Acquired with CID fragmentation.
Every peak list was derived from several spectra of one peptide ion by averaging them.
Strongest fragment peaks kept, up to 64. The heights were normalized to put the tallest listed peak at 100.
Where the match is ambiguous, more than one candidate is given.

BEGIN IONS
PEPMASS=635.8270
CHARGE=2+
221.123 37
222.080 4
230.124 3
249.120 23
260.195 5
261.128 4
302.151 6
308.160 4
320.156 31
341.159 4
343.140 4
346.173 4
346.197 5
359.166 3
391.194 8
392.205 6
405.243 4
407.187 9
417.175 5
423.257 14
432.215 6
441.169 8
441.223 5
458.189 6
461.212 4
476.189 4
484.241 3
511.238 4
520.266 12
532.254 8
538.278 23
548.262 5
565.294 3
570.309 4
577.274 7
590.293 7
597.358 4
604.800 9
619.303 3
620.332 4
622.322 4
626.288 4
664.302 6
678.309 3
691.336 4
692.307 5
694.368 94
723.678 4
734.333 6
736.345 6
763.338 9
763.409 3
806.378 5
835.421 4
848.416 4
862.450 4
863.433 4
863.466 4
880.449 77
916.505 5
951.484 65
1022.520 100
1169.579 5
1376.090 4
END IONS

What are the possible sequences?
TFAAWGVDYLK
Estimated confidence: 99%

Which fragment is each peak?
1022.52  y_9
694.37  y_6
880.45  y_7
951.48  y_8
221.12  a_2
320.16  b_3
538.28  y_4
249.12  b_2
423.26  y_3
520.27  y_4-H2O
391.19  b_4
577.27  b_5
302.15  b_3-H2O
432.22  y_7-NH3^2
260.20  y_2
1169.58  y_10
620.33  y_5-NH3
862.45  y_7-H2O
863.47  y_7-H2O 13C
863.43  y_7-NH3
405.24  y_3-H2O

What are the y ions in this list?
y2, y3, y4, y6, y7, y8, y9 and y10.

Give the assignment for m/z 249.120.
The ion observed at m/z 249.120 is b_2. It represents the first 2 residues (TF), charge 1+.